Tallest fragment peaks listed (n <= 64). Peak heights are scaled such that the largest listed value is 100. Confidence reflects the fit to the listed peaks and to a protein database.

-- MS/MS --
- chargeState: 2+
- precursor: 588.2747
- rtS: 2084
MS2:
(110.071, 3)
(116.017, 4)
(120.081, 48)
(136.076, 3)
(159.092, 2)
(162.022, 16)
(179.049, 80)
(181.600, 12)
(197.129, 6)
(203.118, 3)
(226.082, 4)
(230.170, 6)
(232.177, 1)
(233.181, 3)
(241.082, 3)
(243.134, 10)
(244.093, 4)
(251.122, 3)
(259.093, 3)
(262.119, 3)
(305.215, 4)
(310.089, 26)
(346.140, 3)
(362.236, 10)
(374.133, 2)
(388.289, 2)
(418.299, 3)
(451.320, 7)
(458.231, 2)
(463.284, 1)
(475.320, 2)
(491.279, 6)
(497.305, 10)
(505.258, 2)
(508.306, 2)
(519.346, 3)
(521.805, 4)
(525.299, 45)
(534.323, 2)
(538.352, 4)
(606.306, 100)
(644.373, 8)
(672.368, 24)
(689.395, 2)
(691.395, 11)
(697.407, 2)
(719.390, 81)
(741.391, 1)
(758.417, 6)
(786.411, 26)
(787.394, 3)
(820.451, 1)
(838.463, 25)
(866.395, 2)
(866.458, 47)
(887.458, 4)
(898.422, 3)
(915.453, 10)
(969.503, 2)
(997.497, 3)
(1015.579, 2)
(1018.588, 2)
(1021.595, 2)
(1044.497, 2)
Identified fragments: y1+ +C[+57.0215] at 179.049 | y2+ +M at 310.089 | b1+ +[+304.2071]-G at 362.236 | b2+ +E at 491.279 | b3+ +D at 606.306 | b4+ +L at 719.390 | b5+ +F at 866.458 | b6+ +M at 997.497 | a2+ at 463.284 | a4+ at 691.395 | a5+ at 838.463 | a6+ at 969.503 | immonium F at 120.081 | intact tag at 305.215
Likeliest peptide: [+304.2071]-GEDLFMC[+57.0215]
Match confidence: very high, 98%
Competing matches: -
Mods: a TMTpro tag on the N-terminus and carbamidomethylation on C7
Elemental formula: C44[13C]7H79N9[15N]2O16S2
Monoisotopic mass: 1174.5323 Da
Precursor mass error: +2.1 ppm
Species: Mus musculus
Precursor neutral mass: 1174.535 Da
Stretches of unproven order: none

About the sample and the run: This one is from Mus musculus. Experimental condition: multiplex: pooled TMTpro-16plex channels of mixed experimental conditions. Enzymatic digestion was performed using trypsin. Instrument and fragmentation method: Orbitrap Eclipse, HCD.